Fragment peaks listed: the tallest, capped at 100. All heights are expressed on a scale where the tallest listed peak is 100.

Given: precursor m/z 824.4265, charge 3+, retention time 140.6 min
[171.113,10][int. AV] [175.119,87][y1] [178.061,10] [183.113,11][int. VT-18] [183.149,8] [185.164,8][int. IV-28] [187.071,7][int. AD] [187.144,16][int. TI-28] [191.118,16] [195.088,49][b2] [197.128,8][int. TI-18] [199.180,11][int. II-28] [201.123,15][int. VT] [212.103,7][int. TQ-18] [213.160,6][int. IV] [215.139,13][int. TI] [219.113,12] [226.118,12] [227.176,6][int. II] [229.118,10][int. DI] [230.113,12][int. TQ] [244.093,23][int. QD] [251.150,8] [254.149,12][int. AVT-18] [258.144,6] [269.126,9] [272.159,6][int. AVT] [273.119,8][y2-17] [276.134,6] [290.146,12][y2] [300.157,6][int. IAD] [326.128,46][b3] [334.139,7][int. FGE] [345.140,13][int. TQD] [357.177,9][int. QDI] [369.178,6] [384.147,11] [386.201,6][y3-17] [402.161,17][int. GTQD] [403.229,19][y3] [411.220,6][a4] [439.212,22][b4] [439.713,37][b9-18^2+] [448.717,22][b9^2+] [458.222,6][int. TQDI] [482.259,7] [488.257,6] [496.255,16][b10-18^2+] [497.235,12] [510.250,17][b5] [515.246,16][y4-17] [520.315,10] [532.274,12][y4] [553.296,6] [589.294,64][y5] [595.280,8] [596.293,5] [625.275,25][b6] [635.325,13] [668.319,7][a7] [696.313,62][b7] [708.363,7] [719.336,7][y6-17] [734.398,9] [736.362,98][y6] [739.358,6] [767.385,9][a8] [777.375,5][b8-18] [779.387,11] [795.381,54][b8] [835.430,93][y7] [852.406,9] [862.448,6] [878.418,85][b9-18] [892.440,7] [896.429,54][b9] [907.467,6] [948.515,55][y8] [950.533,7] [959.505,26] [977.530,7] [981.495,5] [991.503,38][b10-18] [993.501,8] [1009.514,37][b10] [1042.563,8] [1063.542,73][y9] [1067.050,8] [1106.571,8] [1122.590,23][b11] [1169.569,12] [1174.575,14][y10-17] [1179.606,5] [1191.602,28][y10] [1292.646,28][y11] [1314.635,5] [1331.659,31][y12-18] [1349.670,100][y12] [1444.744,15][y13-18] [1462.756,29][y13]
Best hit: GHMIADAVTIIGTQDIVFGEIDR
Probability: 99%
Lower-ranked matches: none in contention
Modifications: none
Monoisotopic mass: 2470.2526 Da
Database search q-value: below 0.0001
Order not fixed by the main ion series: G1-H2

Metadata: The sample comes from Cupriavidus metallidurans CH34. Proteins were proteolysed with trypsin. Spectra were acquired by HCD fragmentation; the instrument was Orbitrap Exploris 480.